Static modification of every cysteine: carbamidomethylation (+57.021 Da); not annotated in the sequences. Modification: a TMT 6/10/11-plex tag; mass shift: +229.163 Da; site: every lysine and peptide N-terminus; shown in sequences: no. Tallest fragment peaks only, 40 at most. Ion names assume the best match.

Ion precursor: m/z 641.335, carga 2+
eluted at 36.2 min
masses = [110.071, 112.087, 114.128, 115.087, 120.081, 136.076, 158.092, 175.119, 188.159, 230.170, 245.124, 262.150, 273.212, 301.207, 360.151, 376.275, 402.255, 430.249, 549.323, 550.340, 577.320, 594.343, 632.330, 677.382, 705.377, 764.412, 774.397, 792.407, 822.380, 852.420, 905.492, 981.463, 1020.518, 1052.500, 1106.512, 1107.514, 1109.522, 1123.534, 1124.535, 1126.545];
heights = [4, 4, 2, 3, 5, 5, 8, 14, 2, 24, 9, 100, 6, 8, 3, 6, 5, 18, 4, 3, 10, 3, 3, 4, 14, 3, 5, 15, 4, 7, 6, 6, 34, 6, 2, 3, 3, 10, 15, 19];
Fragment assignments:
- 175.12: y1
- 262.15: y2
- 852.42: y7
- 981.46: y8
- 301.21: b1
- 430.25: b2
- 577.32: b3
- 705.38: b4
- 792.41: b5
- 905.49: b6
- 1020.52: b7
- 158.09: y1-17
- 245.12: y2-17
- 360.15: y3-17
- 774.40: b5-18
- 273.21: a1
- 402.26: a2
- 549.32: a3
- 677.38: a4
- 764.41: a5
- 632.33: p-18(2+)
- 112.09: imm R-17
- 120.08: imm F
- 230.17: tag ion
Top hit: AEFQSLDSR - 99%
Mods: only the fixed ones | Chemical formula: C52[13C]4H89N14[15N]O19 | Calculated mass: 1280.6564 Da | Intensity explained: 78% | Backbone bonds with an ion: 8 of 8

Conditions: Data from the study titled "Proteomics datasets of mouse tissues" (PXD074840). The sample derives from Mus musculus. For digestion, trypsin was used. MS instrument: Orbitrap Exploris 240 | fragmentation: HCD.